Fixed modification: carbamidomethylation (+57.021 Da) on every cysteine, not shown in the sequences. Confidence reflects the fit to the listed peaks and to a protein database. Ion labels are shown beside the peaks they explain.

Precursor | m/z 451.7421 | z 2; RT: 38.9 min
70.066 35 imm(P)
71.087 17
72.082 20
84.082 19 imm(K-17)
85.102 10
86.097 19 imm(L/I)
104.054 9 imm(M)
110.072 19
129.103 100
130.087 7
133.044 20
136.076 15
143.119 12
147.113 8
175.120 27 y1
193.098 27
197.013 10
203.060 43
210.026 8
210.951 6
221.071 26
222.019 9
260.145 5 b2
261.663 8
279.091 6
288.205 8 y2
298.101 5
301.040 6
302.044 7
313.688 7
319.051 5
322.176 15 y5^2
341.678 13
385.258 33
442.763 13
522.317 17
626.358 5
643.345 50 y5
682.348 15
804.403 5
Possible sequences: {"MKPEEIR": "fair, 80%", "anything else": "speculative, 20%"}
Precursor neutral mass: 901.470 Da

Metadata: Digestion protease: trypsin. Instrument of acquisition: Q Exactive.